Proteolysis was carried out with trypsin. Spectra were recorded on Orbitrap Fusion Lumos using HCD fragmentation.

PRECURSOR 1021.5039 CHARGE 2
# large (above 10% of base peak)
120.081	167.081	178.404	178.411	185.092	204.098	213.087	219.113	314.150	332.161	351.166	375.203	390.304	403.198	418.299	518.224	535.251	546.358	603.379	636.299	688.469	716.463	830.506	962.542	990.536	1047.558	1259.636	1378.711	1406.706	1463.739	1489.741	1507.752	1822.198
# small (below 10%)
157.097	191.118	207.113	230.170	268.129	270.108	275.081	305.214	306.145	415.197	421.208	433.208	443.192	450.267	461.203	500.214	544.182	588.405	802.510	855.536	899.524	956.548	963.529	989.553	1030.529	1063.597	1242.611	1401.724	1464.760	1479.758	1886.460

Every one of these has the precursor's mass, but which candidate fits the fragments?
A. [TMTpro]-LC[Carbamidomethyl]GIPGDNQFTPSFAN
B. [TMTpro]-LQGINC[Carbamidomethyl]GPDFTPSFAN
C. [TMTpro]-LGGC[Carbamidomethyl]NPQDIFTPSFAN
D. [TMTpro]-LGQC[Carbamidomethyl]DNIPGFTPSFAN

Answer: B

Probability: 99%
Peaks accounted for: 535.251: y5; 716.463: b4; 830.506: b5; 1047.558: b7; 1259.636: b9; 603.379: b3; 314.150: internal PSF-H2O; 332.161: internal PSF; 990.536: b6; 546.358: b2; 403.198: internal PSFA; 418.299: b1; 1406.706: b10; 1507.752: b11; 120.081: immonium F; 185.092: internal PS; 688.469: a4; 167.081: internal PS-H2O; 518.224: y5-NH3; 1378.711: a10; 213.087: internal PD; 636.299: y6; 204.098: y2; 219.113: internal FA; 962.542: a6; 1489.741: b11-H2O; 390.304: a1; 351.166: y3; 1479.758: a11; 1030.529: b7-NH3; 191.118: internal FA-CO; 157.097: internal PS-CO; 305.214: tag ion; 306.145: internal SFA; 270.108: internal GPD; 1242.611: b9-NH3; 461.203: internal PDFT; 433.208: internal FTPS; 802.510: a5; 275.081: internal NC[Carbamidomethyl]